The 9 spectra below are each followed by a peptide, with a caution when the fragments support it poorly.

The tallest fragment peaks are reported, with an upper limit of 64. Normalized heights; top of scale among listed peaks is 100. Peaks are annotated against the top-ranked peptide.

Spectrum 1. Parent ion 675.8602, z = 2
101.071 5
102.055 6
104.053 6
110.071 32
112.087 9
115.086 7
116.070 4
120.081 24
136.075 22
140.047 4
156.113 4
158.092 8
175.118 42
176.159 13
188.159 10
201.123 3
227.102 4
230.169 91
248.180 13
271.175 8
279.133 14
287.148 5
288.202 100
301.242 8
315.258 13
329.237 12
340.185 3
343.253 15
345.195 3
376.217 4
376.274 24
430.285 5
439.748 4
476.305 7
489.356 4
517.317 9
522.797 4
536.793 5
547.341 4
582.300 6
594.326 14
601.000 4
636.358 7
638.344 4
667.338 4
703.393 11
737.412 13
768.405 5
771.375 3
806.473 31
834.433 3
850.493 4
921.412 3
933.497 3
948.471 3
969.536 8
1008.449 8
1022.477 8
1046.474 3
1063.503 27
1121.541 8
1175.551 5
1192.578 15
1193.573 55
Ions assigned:
- 104.053: Imm-M
- 112.087: Imm-R-17
- 158.092: y1-17
- 175.118: y1
- 230.169: tag ion
- 271.175: y2-17
- 288.202: y2
- 315.258: a1
- 343.253: b1
- 430.285: b2
- 517.317: b3
- 667.338: p-17^2
- 703.393: b4
- 834.433: b5
- 921.412: y7
- 948.471: b6
- 1008.449: y8
- 1046.474: b7-17
- 1063.503: b7
Proposed peptide: (+229.16)-LSSWMNDLR
Confidence: 90%
Alternatives: none close
Formula: C56[13C]4H96N15[15N]O17S

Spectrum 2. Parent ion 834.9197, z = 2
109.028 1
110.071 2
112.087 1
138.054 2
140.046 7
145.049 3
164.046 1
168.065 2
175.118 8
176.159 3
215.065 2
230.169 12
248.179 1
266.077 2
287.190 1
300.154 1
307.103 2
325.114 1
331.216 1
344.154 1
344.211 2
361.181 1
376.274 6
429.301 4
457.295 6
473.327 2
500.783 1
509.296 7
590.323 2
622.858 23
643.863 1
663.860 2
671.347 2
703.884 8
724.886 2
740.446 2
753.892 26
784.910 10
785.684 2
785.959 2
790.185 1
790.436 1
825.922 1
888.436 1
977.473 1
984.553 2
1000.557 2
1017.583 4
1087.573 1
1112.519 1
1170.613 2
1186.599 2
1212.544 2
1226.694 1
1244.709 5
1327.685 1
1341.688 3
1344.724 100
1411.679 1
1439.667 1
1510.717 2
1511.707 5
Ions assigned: no assignments
Proposed peptide: unidentified

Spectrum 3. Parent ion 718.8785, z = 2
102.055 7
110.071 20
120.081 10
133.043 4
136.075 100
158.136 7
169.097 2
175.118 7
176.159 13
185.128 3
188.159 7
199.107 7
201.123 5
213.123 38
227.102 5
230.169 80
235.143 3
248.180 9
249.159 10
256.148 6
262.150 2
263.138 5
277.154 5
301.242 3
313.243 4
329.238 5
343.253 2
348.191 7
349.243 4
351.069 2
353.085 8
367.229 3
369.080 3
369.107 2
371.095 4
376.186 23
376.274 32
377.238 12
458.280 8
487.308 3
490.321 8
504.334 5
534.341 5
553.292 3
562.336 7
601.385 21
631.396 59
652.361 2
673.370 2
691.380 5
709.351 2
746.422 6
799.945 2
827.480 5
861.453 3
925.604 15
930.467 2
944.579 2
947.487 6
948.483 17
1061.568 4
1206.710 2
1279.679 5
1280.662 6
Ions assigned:
- 136.075: Imm-Y
- 169.097: internal PA
- 185.128: a2
- 201.123: internal LS
- 213.123: b2
- 230.169: tag ion
- 235.143: internal VY-28
- 249.159: internal YL-28
- 263.138: internal VY
- 277.154: internal YL
- 348.191: a3
- 376.186: b3
- 376.274: y1
- 534.341: y3
- 631.396: y4
- 746.422: y5
- 861.453: y6
- 930.467: y7-18
- 948.483: y7
- 1061.568: y8
Proposed peptide: (+42.01)-AVYLSDDPASK(+229.16)
Confidence: 95%
Alternatives: none close
Formula: C61[13C]4H102N13[15N]O22; Protein: Signal recognition particle 19 kDa protein (NEMVEDRAFT_v1g178876, A7RJY5); Protein's organism: Nematostella vectensis

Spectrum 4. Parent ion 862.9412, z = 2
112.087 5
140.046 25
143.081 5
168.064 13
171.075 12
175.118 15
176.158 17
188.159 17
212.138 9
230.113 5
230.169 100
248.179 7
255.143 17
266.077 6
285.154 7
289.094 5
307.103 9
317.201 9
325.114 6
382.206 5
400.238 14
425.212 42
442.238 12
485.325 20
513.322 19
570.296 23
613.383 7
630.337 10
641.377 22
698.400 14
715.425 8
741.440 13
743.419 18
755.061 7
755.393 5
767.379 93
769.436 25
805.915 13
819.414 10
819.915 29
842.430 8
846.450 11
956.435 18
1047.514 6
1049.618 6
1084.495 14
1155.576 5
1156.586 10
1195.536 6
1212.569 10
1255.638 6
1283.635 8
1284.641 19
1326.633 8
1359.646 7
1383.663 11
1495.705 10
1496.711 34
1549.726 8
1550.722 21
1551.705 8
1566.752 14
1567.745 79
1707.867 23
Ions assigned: no assignments
Proposed peptide: unassigned

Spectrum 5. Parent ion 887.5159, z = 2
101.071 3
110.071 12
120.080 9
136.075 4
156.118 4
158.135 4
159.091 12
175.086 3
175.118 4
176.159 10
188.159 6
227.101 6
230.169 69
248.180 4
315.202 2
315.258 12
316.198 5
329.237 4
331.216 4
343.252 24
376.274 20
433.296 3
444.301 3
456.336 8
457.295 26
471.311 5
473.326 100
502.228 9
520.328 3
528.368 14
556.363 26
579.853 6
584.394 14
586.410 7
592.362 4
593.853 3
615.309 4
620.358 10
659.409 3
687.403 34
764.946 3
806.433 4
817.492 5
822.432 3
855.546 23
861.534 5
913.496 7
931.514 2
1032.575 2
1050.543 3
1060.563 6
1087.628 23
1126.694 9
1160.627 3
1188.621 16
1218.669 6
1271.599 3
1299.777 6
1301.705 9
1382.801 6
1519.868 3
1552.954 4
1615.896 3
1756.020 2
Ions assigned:
- 101.071: Imm-Q
- 120.080: Imm-F
- 227.101: internal PE
- 230.169: tag ion
- 315.258: a1
- 343.252: b1
- 376.274: y1
- 457.295: b2
- 473.326: y2
- 502.228: internal PEFQ
- 528.368: a3
- 556.363: b3
- 586.410: y3
- 615.309: internal PEFQI
- 659.409: a4
- 687.403: b4
- 861.534: y5
- 913.496: b6
- 1032.575: a7
- 1060.563: b7
- 1087.628: y7
- 1160.627: a8
- 1188.621: b8
- 1218.669: y8
- 1301.705: b9
Proposed peptide: (+229.16)-LNVMPEFQIPK(+229.16)
Confidence: 99%
Alternatives: none close
Formula: C77[13C]8H138N16[15N]2O20S; Protein: TMC domain-containing protein (NEMVEDRAFT_v1g198158, A7RJT8); Protein's organism: Nematostella vectensis

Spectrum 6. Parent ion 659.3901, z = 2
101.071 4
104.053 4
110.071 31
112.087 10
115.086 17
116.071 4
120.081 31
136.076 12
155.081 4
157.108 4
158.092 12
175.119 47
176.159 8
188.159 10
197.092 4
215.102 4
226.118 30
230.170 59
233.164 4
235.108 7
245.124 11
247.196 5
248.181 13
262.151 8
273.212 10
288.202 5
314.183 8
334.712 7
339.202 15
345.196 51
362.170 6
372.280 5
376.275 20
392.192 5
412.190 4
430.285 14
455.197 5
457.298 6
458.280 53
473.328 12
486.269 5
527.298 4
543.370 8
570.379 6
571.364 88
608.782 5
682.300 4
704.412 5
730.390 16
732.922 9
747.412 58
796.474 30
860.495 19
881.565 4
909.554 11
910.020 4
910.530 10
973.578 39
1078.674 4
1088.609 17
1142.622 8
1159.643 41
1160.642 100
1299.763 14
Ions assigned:
- 101.071: Imm-Q
- 112.087: Imm-R-17
- 120.081: Imm-F
- 157.108: y1-18
- 158.092: y1-17
- 175.119: y1
- 226.118: internal PQ
- 230.170: tag ion
- 235.108: internal FS
- 245.124: y2-17
- 262.151: y2
- 339.202: internal IPQ
- 345.196: b1
- 392.192: y3-17
- 430.285: a2
- 458.280: b2
- 486.269: internal PQLF
- 543.370: a3
- 571.364: b3
- 730.390: y6-17
- 747.412: y6
- 796.474: b5
- 860.495: y7
- 881.565: a6
- 909.554: b6
- 973.578: y8
Proposed peptide: (+229.16)-DIIPQLFSR
Confidence: 95%
Alternatives: none close
Formula: C58[13C]4H101N14[15N]O16; Protein: non-specific serine/threonine protein kinase (NEMVEDRAFT_v1g159600, A7RJW4); Protein's organism: Nematostella vectensis

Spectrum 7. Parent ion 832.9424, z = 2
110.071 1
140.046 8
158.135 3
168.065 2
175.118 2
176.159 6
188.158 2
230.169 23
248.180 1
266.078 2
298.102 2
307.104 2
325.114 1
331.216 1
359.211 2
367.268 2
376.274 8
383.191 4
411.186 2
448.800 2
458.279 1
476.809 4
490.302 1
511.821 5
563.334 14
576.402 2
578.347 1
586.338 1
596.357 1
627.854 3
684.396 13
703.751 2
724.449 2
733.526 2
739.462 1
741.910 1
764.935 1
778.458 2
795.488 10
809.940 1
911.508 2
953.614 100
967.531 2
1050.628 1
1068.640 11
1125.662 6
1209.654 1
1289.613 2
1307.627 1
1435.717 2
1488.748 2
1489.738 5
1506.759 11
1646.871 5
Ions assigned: no assignments
Proposed peptide: unassigned

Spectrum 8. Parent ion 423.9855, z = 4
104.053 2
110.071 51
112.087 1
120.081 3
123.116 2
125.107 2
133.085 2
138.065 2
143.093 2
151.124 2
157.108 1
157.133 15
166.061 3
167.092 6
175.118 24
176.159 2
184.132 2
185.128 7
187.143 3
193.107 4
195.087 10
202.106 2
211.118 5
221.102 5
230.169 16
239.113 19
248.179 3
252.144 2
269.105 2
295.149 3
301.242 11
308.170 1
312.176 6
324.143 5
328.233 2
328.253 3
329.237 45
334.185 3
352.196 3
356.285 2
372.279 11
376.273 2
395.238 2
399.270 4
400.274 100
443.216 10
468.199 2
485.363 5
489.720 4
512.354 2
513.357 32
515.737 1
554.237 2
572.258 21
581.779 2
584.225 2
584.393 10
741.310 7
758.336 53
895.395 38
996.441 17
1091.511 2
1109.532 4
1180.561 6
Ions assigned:
- 104.053: Imm-M
- 110.071: Imm-H
- 112.087: Imm-R-17
- 157.108: y1-18
- 157.133: internal AL-28
- 175.118: y1
- 185.128: internal AL
- 211.118: internal TH-28
- 221.102: internal TH-18
- 230.169: tag ion
- 239.113: internal TH
- 269.105: internal MH
- 295.149: y2-17
- 301.242: a1
- 312.176: y2
- 324.143: internal HW
- 329.237: b1
- 334.185: internal LTH-18
- 352.196: internal LTH
- 372.279: a2
- 400.274: b2
- 443.216: y3
- 485.363: a3
- 489.720: y7-18^2
- 513.357: b3
- 554.237: internal THWE
- 572.258: y4
- 581.779: y9-18^2
- 584.225: internal HWEM
- 584.393: b4
- 741.310: y5-17
- 758.336: y5
- 895.395: y6
- 996.441: y7
- 1091.511: y8-18
- 1109.532: y8
- 1180.561: y9
Proposed peptide: (+229.16)-VALALTHWEMHR
Confidence: 99%
Alternatives: none close
Formula: C74[13C]4H122N21[15N]O18S; Protein: Anoctamin (NEMVEDRAFT_v1g79192, A7REV0); Protein's organism: Nematostella vectensis

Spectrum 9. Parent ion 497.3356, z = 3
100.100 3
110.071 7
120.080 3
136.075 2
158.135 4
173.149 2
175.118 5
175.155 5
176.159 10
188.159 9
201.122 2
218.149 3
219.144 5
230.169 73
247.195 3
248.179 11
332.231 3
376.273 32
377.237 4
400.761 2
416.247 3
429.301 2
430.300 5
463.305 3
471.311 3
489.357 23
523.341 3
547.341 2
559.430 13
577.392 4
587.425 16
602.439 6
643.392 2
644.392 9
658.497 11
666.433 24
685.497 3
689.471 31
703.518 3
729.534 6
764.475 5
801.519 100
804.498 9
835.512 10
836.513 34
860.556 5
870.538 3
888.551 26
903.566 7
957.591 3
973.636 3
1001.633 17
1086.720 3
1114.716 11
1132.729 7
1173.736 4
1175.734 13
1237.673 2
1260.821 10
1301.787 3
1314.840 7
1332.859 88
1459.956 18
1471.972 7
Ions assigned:
- 201.122: internal SI
- 230.169: tag ion
- 376.273: y1
- 489.357: y2
- 559.430: a1
- 587.425: b1
- 602.439: y3
- 658.497: a2
- 689.471: y4
- 801.519: b3
- 804.498: y5
- 860.556: a4
- 870.538: b4-18
- 888.551: b4
- 903.566: y6
- 973.636: a5
- 1001.633: b5
- 1086.720: a6
- 1114.716: b6
Proposed peptide: (+229.16)-K(+229.16)VDSILK(+229.16)
Confidence: 98%
Alternatives: none close
Formula: C60[13C]12H127N12[15N]3O17; Protein: alkaline phosphatase (NEMVEDRAFT_v1g162264, A7RSL3); Protein's organism: Nematostella vectensis

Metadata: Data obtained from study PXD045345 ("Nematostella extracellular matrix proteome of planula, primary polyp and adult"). Source species: Nematostella vectensis. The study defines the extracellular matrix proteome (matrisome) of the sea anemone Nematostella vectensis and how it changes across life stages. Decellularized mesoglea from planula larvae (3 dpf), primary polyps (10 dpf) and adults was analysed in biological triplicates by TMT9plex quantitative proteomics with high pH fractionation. The digestion used trypsin. Instrument | Q Exactive.